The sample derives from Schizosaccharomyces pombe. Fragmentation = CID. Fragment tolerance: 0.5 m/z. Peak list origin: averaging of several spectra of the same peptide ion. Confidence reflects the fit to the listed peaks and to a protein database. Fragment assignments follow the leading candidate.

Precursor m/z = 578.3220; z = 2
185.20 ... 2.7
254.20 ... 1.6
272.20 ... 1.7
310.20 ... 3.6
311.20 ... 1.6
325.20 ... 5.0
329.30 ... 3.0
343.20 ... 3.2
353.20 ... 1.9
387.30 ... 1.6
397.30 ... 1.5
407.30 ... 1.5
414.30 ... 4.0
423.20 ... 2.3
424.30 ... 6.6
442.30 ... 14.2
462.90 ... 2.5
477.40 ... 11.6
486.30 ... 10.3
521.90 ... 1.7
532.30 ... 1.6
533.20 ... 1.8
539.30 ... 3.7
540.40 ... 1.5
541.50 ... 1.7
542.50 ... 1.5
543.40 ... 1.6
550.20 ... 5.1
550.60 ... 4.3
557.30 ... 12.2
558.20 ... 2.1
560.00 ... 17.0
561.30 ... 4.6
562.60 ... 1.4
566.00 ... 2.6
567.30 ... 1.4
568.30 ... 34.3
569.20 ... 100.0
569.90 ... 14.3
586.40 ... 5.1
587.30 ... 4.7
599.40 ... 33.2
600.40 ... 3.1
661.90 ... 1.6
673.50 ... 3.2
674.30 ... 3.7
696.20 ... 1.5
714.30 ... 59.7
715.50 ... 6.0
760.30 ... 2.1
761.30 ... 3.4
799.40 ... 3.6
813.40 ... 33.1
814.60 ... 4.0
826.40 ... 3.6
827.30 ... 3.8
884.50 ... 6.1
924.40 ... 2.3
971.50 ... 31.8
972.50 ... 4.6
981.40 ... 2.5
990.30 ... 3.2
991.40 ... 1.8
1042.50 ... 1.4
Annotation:
387.30,y(3)
599.40,y(5)
714.30,y(6)
813.40,y(7)
884.50,y(8)
971.50,y(9)
486.30,y(9)++
185.20,b(2)
343.20,b(4)
442.30,b(5)
557.30,b(6)
981.40,b(10)
477.40,y(9)-H2O++
325.20,b(4)-H2O
424.30,b(5)-H2O
539.30,b(6)-H2O
414.30,a(5)
569.20,precursor-H2O++
540.40,b(6)-H2O isotope
558.20,b(6) isotope
600.40,y(5) isotope
814.60,y(7) isotope
972.50,y(9) isotope
Best match: IASAVDPDLVR - confident, 99%
Theoretical neutral mass: 1154.6295 Da | Share of listed intensity explained: 68% | Cleavages seen: 7 of 10